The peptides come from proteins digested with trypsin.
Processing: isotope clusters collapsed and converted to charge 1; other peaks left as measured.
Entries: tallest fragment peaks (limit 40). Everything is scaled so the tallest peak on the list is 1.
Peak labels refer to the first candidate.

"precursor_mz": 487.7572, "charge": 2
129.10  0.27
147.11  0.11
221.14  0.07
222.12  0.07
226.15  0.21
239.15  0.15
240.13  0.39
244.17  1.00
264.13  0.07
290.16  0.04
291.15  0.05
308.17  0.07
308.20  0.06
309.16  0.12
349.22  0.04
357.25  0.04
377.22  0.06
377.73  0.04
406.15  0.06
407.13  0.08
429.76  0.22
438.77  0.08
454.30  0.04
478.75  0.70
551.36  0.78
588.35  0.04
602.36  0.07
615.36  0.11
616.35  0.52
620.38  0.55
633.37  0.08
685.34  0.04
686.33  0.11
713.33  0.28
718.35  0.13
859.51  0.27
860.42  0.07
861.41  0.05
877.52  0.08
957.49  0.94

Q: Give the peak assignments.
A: y2+ (244.17) | y5+ (551.36) | p-H2O++ (478.75) | y6-H3PO4+ (620.38) | b2-NH3+ (240.13) | b6-H2O+ (713.33) | y1-H2O+ (129.10) | y2-H2O+ (226.15) | b2-H2O+ (239.15) | y6+ (718.35) | y1+ (147.11) | p-H3PO4++ (438.77) | b6-H3PO4+ (633.37) | b3-NH3+ (407.13) | b3-H2O+ (406.15) | internal-PPL (308.20) | y3+ (357.25) | y4+ (454.30)

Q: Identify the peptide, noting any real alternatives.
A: QKS[Phospho]PPLPK (prob. 99%)

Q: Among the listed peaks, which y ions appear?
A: y1, y2, y3, y4, y5 and y6.

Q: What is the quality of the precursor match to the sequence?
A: Error +0.1 ppm vs. calculated m/z 487.7572.

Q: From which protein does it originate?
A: Serine/arginine repetitive matrix protein 1 (A0A913XYH7), residues 744 to 751 (not unique: other genes encoding it, 1).